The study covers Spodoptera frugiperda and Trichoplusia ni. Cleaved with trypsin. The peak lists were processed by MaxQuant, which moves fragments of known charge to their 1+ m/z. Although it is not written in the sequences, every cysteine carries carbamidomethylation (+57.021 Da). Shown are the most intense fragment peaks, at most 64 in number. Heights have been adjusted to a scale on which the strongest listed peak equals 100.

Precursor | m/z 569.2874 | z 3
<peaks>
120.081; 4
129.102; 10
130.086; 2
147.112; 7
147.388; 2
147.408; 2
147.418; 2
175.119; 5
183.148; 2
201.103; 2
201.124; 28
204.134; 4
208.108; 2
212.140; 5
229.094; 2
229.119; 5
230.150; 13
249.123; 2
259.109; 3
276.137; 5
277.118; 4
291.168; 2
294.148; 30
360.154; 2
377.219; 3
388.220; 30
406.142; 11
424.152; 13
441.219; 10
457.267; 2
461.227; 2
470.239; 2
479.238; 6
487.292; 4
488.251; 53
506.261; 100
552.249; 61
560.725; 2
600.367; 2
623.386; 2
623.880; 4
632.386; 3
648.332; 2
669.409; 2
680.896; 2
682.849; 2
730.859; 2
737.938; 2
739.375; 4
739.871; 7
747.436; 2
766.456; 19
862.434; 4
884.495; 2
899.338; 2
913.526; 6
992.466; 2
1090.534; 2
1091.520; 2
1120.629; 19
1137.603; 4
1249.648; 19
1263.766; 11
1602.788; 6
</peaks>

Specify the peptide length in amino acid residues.
A total of 15 residues.

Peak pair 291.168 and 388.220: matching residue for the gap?
The residue matching the gap of 97.052 is proline (P), residue mass 97.053.

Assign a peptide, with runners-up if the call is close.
{"DLNNPMHHFLVPSGK": "99%"}

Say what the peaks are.
120.081 (immonium F), 129.102 (y1-H2O), 130.086 (y1-NH3), 147.112 (y1), 201.124 (a2), 204.134 (y2), 229.119 (b2), 291.168 (y3), 388.220 (y4), 487.292 (y5), 600.367 (y6), 730.859 (y13-NH3++), 739.375 (y13++), 739.871 (y13++ iso1), 747.436 (y7), 884.495 (y8), 1249.648 (y11)

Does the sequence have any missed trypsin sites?
Missed cleavages: none.

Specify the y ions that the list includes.
y1, y2, y3, y4, y5, y6, y7, y8, y11 and y13.

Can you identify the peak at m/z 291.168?
The peak at m/z 291.168 is the ion y3, which here means the last 3 residues (SGK), charge 1+.

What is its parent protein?
Protein purity of essence isoform X1 (LOC118262946, A0A9R0DUV4, Spodoptera frugiperda), residues 2098 to 2112 (other genes whose proteins hold it: 2).